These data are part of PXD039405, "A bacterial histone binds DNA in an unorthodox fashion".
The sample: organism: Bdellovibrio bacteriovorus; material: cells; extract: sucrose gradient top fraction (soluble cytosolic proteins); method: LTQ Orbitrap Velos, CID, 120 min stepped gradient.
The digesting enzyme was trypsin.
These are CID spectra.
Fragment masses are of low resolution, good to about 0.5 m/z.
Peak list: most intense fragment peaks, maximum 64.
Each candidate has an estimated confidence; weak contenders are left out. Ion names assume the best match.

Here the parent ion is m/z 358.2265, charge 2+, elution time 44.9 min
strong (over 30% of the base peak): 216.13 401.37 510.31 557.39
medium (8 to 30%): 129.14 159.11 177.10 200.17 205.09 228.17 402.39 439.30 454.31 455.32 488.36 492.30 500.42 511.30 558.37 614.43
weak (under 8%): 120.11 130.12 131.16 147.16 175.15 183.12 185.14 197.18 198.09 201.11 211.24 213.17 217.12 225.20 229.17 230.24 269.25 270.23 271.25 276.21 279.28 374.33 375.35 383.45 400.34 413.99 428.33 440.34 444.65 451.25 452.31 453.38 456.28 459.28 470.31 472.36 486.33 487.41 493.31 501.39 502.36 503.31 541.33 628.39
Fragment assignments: 175.15 is y1 +R | 401.37 is y3 +IL | 500.42 is y4 +V | 557.39 is y5 +G | 614.43 is y6 +G | 159.11 is b2 +TG | 216.13 is b3 +G | 428.33 is b5 +VI | 541.33 is b6 +L | 270.23 is y2-H2O | 198.09 is b3-H2O | 402.39 is y3 isotope | 501.39 is y4 isotope | 558.37 is y5 isotope
Interpretation: TGGVILR
Est. probability: 0.99
PTMs: none
Intensity explained: 46%
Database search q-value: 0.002
Observed mass: 714.438 Da
Residues the ladder does not order: none